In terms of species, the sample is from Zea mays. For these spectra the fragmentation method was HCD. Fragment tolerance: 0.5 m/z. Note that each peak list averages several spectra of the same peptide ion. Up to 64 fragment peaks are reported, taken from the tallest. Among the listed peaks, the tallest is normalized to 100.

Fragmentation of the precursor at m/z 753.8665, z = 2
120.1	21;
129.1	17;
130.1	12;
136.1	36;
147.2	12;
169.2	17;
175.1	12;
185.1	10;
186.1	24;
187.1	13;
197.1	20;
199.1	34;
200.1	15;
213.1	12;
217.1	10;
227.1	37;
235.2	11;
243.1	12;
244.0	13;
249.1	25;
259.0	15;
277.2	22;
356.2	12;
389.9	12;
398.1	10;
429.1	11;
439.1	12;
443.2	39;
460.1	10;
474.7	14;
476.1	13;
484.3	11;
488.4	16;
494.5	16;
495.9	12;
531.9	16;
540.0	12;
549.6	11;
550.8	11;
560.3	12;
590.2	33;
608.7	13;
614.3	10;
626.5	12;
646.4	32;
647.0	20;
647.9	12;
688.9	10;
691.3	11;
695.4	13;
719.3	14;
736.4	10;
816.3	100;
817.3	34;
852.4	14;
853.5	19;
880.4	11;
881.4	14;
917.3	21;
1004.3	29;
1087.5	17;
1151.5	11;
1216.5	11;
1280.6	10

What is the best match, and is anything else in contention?
ILEM[+15.9949]STPEFPNGR (very high, 99%)

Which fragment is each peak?
120.1 F immonium, 175.1 y1, 199.1 a2, 227.1 b2, 356.2 b3, 443.2 y4, 590.2 y5 or b5, 691.3 b6, 719.3 y6, 816.3 y7, 817.3 y7 isotope, 917.3 y8 or b8, 1004.3 y9, 1151.5 y10, 1280.6 y11

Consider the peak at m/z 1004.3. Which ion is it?
The peak at m/z 1004.3 is assigned to y9, which represents the last 9 residues (STPEFPNGR), charge 1+.

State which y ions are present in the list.
y1, y4, y6, y7, y9, y10 and y11.

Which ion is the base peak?
The peak at m/z 816.3 is the ion y7, which here means the last 7 residues (PEFPNGR), charge 1+.

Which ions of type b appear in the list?
b2, b3 and b6.